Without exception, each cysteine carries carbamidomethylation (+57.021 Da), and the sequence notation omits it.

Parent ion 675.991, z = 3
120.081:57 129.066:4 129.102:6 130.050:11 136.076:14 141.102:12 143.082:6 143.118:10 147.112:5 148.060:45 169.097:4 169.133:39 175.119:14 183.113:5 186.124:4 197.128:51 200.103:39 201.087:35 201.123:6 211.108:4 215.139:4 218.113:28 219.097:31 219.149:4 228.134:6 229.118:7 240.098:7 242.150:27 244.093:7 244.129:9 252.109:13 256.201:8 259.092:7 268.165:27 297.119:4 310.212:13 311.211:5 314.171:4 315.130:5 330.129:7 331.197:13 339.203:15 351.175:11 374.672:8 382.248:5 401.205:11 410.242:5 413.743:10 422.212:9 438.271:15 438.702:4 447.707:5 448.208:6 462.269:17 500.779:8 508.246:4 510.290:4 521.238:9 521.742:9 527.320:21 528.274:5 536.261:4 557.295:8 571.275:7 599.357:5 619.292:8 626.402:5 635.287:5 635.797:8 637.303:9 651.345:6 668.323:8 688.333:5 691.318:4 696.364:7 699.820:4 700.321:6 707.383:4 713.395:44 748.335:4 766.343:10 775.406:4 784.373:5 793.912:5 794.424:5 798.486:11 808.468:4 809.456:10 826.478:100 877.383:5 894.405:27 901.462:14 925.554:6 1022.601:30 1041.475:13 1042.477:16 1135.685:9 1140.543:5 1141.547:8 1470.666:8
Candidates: {"NHVAGGTEQFVEEAPVAAAE": "90%"}
Elemental formula: C87H132N24O32
Monoisotopic mass: 2024.9439 Da
Backbone bonds with an ion: 14 of 19
Neutral mass: 2024.951 Da
Order not shown by the fragments: N1-H2, P15-A18
Fragment assignments: 120.081 = imm(F); 130.050 = y1-H2O+; 148.060 = y1+; 201.087 = y2-H2O+; 219.097 = y2+; 228.134 = int. VAG; 242.150 = int. VAA; 252.109 = b2+; 268.165 = int. APV; 330.129 = int. EEA; 339.203 = int. APVA; 351.175 = b3+; 374.672 = b8-H2O++; 410.242 = int. PVAAA; 422.212 = b4+; 438.702 = b9-H2O++; 447.707 = b9++; 521.238 = b10++; 521.742 = b10++ iso1; 536.261 = b6+; 557.295 = y6+; 619.292 = b7-H2O+; 635.287 = b12++; 637.303 = b7+; 691.318 = b13-NH3++; 699.820 = b13++; 700.321 = b13++ iso1; 748.335 = b8-H2O+; 766.343 = b8+; 877.383 = b9-NH3+; 894.405 = b9+; 1041.475 = b10+; 1042.477 = b10+ iso1; 1140.543 = b11+

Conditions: The protein sample was treated with trypsin for digestion. These are HCD spectra acquired on Q Exactive Plus.